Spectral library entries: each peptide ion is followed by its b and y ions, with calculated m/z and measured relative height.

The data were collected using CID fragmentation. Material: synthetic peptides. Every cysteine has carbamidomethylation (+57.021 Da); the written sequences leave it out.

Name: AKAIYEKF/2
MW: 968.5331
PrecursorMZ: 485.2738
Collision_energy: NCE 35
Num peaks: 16
166.086 33 y_1
200.139 9 b_2
271.176 6 b_3
294.181 31 y_2
338.687 2 b_6^2
384.261 38 b_4
385.708 10 y_6^2
402.734 25 b_7^2
423.224 11 y_3
449.755 3 y_7^2
547.324 21 b_5
586.287 43 y_4
676.366 100 b_6
699.371 17 y_5
770.408 54 y_6
804.461 64 b_7

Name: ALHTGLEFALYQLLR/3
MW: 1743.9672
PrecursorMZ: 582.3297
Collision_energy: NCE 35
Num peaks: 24
175.119 6 y_1
288.203 34 y_2
346.708 16 y_5^2
401.287 23 y_3
403.250 15 y_6^2
435.229 9 b_8^2
438.769 5 y_7^2
470.748 45 b_9^2
512.303 8 y_8^2
527.290 51 b_10^2
529.346 39 y_4
593.341 1 b_6
608.822 18 b_11^2
672.851 24 b_12^2
692.409 79 y_5
712.401 3 y_12^2
722.383 6 b_7
729.393 100 b_13^2
785.935 77 b_14^2
805.493 25 y_6
869.452 7 b_8
876.530 5 y_7
940.489 26 b_9
1053.573 11 b_10

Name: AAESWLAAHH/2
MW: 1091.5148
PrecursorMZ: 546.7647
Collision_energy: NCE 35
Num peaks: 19
156.077 3 y_1
272.124 6 b_3
274.651 22 y_5^2
293.136 9 y_2
359.156 13 b_4
364.173 39 y_3
367.690 12 y_6^2
411.206 27 y_7^2
435.210 100 y_4
469.230 14 b_9^2
475.728 73 y_8^2
511.246 77 y_9^2
658.320 27 b_6
729.357 14 b_7
734.373 55 y_6
800.394 5 b_8
821.405 56 y_7
937.453 37 b_9
950.448 18 y_8

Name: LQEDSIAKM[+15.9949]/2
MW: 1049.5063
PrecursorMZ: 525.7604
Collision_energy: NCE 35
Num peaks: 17
166.053 12 y_1
242.150 37 b_2
294.148 16 y_2
365.185 25 y_3
371.193 11 b_3
443.237 6 b_8^2
469.218 14 y_8^2
478.269 8 y_4
486.219 9 b_4
565.301 14 y_5
573.251 3 b_5
680.328 24 y_6
686.336 8 b_6
757.373 8 b_7
809.371 100 y_7
885.468 17 b_8
937.430 2 y_8

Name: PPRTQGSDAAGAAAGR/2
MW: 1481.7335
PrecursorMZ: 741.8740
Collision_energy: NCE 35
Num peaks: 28
232.140 2 y_2
351.214 1 b_3
374.215 2 y_4
445.252 2 y_5
502.273 5 y_6
516.247 2 y_12^2
555.270 3 b_12^2
566.771 1 y_13^2
573.310 5 y_7
580.320 4 b_5
590.789 1 b_13^2
626.307 3 b_14^2
637.342 3 b_6
644.347 100 y_8
654.818 3 b_15^2
693.348 15 y_15^2
724.374 32 b_7
759.374 4 y_9
839.401 68 b_8
903.428 4 y_11
981.475 3 b_10
1031.486 4 y_12
1038.496 4 b_11
1109.533 4 b_12
1132.534 19 y_13
1180.571 3 b_13
1251.608 1 b_14
1308.629 4 b_15

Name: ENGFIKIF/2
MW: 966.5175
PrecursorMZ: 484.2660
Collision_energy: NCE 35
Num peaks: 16
166.086 78 y_1
244.093 8 b_2
279.170 20 y_2
301.114 6 b_3
334.213 1 y_5^2
362.723 2 y_6^2
401.727 32 b_7^2
407.265 100 y_3
419.745 4 y_7^2
448.183 14 b_4
520.349 65 y_4
561.267 6 b_5
667.418 8 y_5
689.362 11 b_6
724.439 15 y_6
802.446 35 b_7

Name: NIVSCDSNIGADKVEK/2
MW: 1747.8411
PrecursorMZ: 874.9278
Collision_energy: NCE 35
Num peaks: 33
276.155 5 y_2
327.203 14 b_3
375.224 10 y_3
414.235 4 b_4
487.269 1 y_9^2
503.319 25 y_4
530.785 2 y_10^2
574.265 1 b_5
588.299 2 y_11^2
618.346 17 y_5
668.314 7 y_12^2
689.292 24 b_6
711.830 38 y_13^2
737.354 2 b_14^2
746.404 64 y_7
761.364 100 y_14^2
776.324 6 b_7
801.875 4 b_15^2
817.906 8 y_15^2
859.488 21 y_8
890.367 5 b_8
973.531 9 y_9
1003.451 17 b_9
1060.473 59 b_10
1131.510 5 b_11
1175.590 23 y_11
1246.537 10 b_12
1335.621 15 y_12
1374.632 7 b_13
1422.653 57 y_13
1473.700 14 b_14
1521.721 24 y_14
1602.743 9 b_15

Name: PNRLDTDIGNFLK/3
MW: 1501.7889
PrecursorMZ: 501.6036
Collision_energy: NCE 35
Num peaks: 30
147.113 1 y_1
212.103 1 b_2
260.197 2 y_2
261.158 1 y_4^2
289.668 2 y_5^2
298.661 35 b_5^2
346.211 10 y_6^2
349.185 6 b_6^2
368.204 4 b_3
403.724 1 y_7^2
406.698 100 b_7^2
407.265 40 y_3
454.248 11 y_8^2
463.241 21 b_8^2
481.288 4 b_4
491.751 3 b_9^2
521.308 7 y_4
548.773 8 b_10^2
578.330 100 y_5
596.315 13 b_5
622.307 14 b_11^2
646.354 10 y_11^2
678.849 6 b_12^2
691.414 36 y_6
697.363 6 b_6
703.375 37 y_12^2
806.441 12 y_7
812.390 32 b_7
907.488 13 y_8
925.474 1 b_8

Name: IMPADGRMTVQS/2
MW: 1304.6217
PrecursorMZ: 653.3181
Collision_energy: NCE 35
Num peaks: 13
245.132 2 b_2
528.249 2 b_5
531.256 100 y_10^2
536.768 1 b_10^2
565.265 2 y_5
596.776 2 y_11^2
600.797 16 b_11^2
778.388 2 y_7
893.415 2 y_8
964.452 1 y_9
973.459 2 b_9
1061.504 13 y_10
1072.528 5 b_10

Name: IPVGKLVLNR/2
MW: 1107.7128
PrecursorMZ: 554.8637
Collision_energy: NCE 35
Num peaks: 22
211.144 4 b_2
289.162 2 y_2
310.213 3 b_3
367.234 3 b_4
371.750 1 y_6^2
400.261 5 y_7^2
402.246 7 y_3
410.786 1 b_8^2
449.795 6 y_8^2
467.808 2 b_9^2
495.329 8 b_5
498.322 100 y_9^2
501.314 16 y_4
608.413 5 b_6
614.398 24 y_5
707.481 9 b_7
742.493 5 y_6
799.515 24 y_7
820.565 2 b_8
898.583 13 y_8
934.608 1 b_9
995.636 3 y_9

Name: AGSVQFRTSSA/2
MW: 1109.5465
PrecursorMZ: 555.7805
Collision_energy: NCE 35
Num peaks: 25
177.087 9 y_2
216.098 5 b_3
261.138 4 y_5^2
264.119 4 y_3
315.166 13 b_4
334.672 1 y_6^2
365.167 6 y_4
373.701 1 b_7^2
398.701 11 y_7^2
424.225 7 b_8^2
443.225 28 b_5
448.235 17 y_8^2
467.741 34 b_9^2
491.751 41 y_9^2
511.257 67 b_10^2
520.262 36 y_10^2
521.268 57 y_5
590.293 13 b_6
668.336 91 y_6
746.394 27 b_7
796.395 100 y_7
847.442 19 b_8
895.463 12 y_8
934.474 35 b_9
982.495 5 y_9

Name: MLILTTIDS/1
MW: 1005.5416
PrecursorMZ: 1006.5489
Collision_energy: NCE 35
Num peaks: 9
358.216 9 b_3
471.300 20 b_4
536.256 11 y_5
572.348 37 b_5
649.340 26 y_6
673.395 66 b_6
762.424 9 y_7
786.479 89 b_7
901.506 100 b_8

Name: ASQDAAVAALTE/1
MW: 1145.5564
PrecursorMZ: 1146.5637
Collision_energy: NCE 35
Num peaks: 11
473.199 1 b_5
544.236 3 b_6
603.335 5 y_6
643.305 12 b_7
674.372 1 y_7
714.342 18 b_8
745.409 1 y_8
785.379 52 b_9
898.463 100 b_10
988.495 1 y_10
999.511 63 b_11